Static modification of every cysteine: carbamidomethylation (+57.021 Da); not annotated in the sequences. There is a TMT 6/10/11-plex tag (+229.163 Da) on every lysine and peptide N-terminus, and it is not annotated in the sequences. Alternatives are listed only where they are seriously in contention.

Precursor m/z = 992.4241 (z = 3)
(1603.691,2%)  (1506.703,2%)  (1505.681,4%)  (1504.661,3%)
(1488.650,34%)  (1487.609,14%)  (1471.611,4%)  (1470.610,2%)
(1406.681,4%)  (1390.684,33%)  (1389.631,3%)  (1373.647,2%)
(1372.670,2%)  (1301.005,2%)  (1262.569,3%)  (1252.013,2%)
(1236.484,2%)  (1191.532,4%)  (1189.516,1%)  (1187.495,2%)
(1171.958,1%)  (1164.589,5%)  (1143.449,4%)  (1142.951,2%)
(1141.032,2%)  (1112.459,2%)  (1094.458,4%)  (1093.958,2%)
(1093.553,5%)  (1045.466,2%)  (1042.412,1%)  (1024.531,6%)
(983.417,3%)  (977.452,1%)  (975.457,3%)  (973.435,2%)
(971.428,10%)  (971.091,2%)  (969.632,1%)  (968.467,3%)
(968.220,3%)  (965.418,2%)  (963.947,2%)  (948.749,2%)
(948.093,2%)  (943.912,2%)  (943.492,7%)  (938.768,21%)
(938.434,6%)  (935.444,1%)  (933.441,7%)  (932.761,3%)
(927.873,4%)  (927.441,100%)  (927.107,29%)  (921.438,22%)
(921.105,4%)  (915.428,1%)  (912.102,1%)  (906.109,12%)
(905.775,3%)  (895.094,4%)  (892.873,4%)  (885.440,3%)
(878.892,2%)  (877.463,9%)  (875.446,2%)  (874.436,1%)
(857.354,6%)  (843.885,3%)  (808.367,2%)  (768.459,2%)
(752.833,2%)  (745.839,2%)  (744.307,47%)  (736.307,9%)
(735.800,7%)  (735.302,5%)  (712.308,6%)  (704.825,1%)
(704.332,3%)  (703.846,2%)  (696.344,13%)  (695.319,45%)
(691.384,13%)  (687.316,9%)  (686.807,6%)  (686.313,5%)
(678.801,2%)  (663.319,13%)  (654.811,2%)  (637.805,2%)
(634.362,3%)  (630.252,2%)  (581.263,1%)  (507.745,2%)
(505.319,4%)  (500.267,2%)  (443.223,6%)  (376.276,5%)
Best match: S(+79.97)NSRNDEM(+15.99)LDPEAS(+79.97)FWGEEK
Confidence in the match: medium
Runners-up: SNS(+79.97)RNDEM(+15.99)LDPEAS(+79.97)FWGEEK (very low)
From protein: Apical membrane antigen 1 (PF3D7_1133400, Q7KQK5)
Residues: 588-607
Species: Plasmodium falciparum
Precursor neutral mass: 2974.250 Da
Ion assignments, taking the likeliest candidate:
* 376.276 = y(1)
* 443.223 = b(6)-H3PO4²⁺
* 500.267 = b(3)-H3PO4
* 505.319 = y(2)
* 507.745 = b(7)-H3PO4²⁺
* 581.263 = b(8)-H3PO4²⁺
* 630.252 = b(8)²⁺
* 634.362 = y(3)
* 637.805 = b(9)-H3PO4²⁺
* 691.384 = y(4)
* 695.319 = b(10)-H3PO4²⁺
* 735.302 = b(10)-H2O²⁺
* 735.800 = b(10)-NH3²⁺
* 736.307 = b(10)-NH3²⁺ M+1
* 744.307 = b(10)²⁺
* 808.367 = b(12)-H3PO4²⁺
* 843.885 = b(13)-H3PO4²⁺
* 857.354 = b(12)²⁺
* 877.463 = y(5)
* 885.440 = b(6)-H3PO4
* 892.873 = b(13)²⁺
* 971.091 = prec-CH4SO³⁺
* 983.417 = b(6)
* 1024.531 = y(6)
* 1093.553 = y(7)-H3PO4
* 1093.958 = b(16)-H3PO4²⁺
* 1094.458 = b(7)-H2O
* 1112.459 = b(7)
* 1142.951 = b(16)²⁺
* 1143.449 = b(16)²⁺ M+1
* 1164.589 = y(8)-H3PO4
* 1189.516 = y(17)²⁺
* 1191.532 = y(7)
* 1262.569 = y(8)
* 1389.631 = b(10)-H3PO4
* 1390.684 = y(10)-H3PO4
* 1487.609 = b(10)
* 1603.691 = y(11)

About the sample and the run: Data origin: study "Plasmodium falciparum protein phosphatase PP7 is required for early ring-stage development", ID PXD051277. Sample source (organism): Plasmodium falciparum 3D7. Recorded for this sample: strain: 3D7 DiCre PP7-HA:loxP; material: schizonts (saponin-lysed parasite pellet); medium: RPMI 1640 with Albumax II in human erythrocytes; extract: SMOAC phosphopeptide enrichment, basic reversed-phase fractionation; tmt channels: vehicle (DMSO) vs rapamycin-induced PP7 disruption, 5 each; fraction: fraction 4. Protease used: trypsin. Fragmentation by CID; spectra measured on Orbitrap Eclipse.